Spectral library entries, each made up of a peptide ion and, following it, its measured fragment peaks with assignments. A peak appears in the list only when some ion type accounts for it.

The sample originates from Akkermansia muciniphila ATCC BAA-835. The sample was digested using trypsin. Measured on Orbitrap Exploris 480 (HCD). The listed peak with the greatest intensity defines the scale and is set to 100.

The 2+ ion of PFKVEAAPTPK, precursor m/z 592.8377
120.081	15.4 "immonium F"
129.102	60.8 "y1-H2O"
147.113	5.6 "y1"
217.134	63.6 "a2"
226.155	12.1 "y2-H2O"
244.166	62.3 "y2"
245.129	34.8 "b2"
276.171	18.8 "internal FK"
345.212	4.0 "y3"
371.192	3.2 "internal VEAA"
373.224	24.4 "b3"
375.238	2.9 "internal FKV"
424.256	14.8 "y4-H2O"
442.266	23.3 "y4"
444.297	3.3 "a4"
454.280	8.0 "b4-H2O"
461.772	7.6 "y9-H2O++"
462.266	8.6 "y9-NH3++"
470.777	38.9 "y9++"
472.292	26.0 "b4"
513.303	13.1 "y5"
535.305	4.2 "y10-H2O++"
544.311	20.7 "y10++"
566.328	2.6 "y6-H2O"
583.833	13.8 "precursor-H2O++"
584.338	33.3 "y6"
601.334	8.2 "b5"
672.374	6.3 "b6"
695.373	9.7 "y7-H2O"
713.383	66.2 "y7"
743.408	19.5 "b7"
794.442	8.0 "y8-H2O"
812.452	100.0 "y8"
922.539	6.7 "y9-H2O"
923.501	6.8 "b9-H2O"
940.547	61.3 "y9"
1087.609	19.5 "y10"
Confidence in the match: 0.99